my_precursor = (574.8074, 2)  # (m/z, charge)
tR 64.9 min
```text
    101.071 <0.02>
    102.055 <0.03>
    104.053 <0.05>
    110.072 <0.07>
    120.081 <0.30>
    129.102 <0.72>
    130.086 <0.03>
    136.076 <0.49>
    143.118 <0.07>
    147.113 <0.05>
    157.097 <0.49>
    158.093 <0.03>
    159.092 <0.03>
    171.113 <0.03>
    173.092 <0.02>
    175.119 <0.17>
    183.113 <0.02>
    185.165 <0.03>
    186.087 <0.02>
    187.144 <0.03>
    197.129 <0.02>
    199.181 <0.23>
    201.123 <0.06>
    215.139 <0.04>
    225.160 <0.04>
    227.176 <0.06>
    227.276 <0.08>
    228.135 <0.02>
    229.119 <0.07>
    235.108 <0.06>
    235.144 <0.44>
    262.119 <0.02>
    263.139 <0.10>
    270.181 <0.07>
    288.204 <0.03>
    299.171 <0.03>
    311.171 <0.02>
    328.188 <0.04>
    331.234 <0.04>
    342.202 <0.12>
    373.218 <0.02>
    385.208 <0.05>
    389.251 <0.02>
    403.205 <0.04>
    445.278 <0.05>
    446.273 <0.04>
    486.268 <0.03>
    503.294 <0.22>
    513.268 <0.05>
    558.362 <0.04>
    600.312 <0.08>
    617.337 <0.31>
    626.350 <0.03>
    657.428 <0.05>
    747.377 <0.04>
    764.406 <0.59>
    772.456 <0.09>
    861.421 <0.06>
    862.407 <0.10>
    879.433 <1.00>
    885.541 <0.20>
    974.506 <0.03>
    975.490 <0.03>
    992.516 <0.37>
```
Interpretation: (carb)-LIDFNGGTLR
Chance of being right: 0.90
Modified residues: carbamylation on the N-terminus; Precursor error: +1.5 ppm; Intensity explained: 63%; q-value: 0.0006; Measured neutral mass: 1147.600 Da; Stretches of unproven order: none
Labelled peaks: F immonium = 120.081 | a1 = 129.102 | b1 = 157.097 | y1-NH3 = 158.093 | y1 = 175.119 | int. TL-CO = 187.144 | int. TL-H2O = 197.129 | int. ID-CO = 201.123 | int. TL = 215.139 | int. ID = 229.119 | int. FN = 262.119 | b2 = 270.181 | y2 = 288.204 | b3 = 385.208 | y3 = 389.251 | y4 = 446.273 | y5-NH3 = 486.268 | y5 = 503.294 | y6-NH3 = 600.312 | y6 = 617.337 | y7-NH3 = 747.377 | y7 = 764.406 | y8-NH3 = 862.407 | y8 = 879.433 | y9-NH3 = 975.490 | y9 = 992.516

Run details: Digest: trypsin. Fragmentation was carried out by HCD.